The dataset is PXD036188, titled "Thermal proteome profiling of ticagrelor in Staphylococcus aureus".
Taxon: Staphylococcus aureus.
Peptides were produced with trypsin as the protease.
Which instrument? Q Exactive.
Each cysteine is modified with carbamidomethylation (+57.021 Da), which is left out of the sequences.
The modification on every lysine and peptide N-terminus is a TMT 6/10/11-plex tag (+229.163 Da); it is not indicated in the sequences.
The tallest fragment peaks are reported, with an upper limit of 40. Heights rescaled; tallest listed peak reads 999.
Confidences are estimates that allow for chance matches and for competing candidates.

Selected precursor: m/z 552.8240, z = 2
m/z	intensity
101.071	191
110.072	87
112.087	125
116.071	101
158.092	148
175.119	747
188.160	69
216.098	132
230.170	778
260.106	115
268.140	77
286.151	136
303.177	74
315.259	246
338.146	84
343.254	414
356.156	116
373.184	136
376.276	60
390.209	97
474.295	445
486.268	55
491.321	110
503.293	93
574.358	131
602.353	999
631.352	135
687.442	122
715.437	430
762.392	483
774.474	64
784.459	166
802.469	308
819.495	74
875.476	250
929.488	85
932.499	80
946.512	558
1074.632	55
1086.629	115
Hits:
#1 LMQLSQR, very strong, 99%
Mods: only the fixed ones
Theoretical neutral mass: 1103.6324 Da
Mass error: +0.9 ppm
Matched intensity: 78%
Protein: Nuclease SbcCD subunit C (sbcC, Q99UD0)
Position in protein: 684-690
Species: Staphylococcus aureus
Neutral mass: 1103.633 Da
Order not fixed by the main ion series: none
Matched peaks: y(1) at 175.119 | y(2) at 303.177 | y(3) at 390.209 | y(4) at 503.293 | y(5) at 631.352 | y(6) at 762.392 | b(1) at 343.254 | b(2) at 474.295 | b(3) at 602.353 | b(4) at 715.437 | b(5) at 802.469 | y(1)-NH3 at 158.092 | y(2)-NH3 at 286.151 | y(3)-NH3 at 373.184 | y(4)-NH3 at 486.268 | b(5)-H2O at 784.459 | a(1) at 315.259 | a(3) at 574.358 | a(4) at 687.442 | a(5) at 774.474 | internal SQ at 216.098 | internal MQ at 260.106 | imm Q at 101.071 | imm R-NH3 at 112.087 | intact tag at 230.170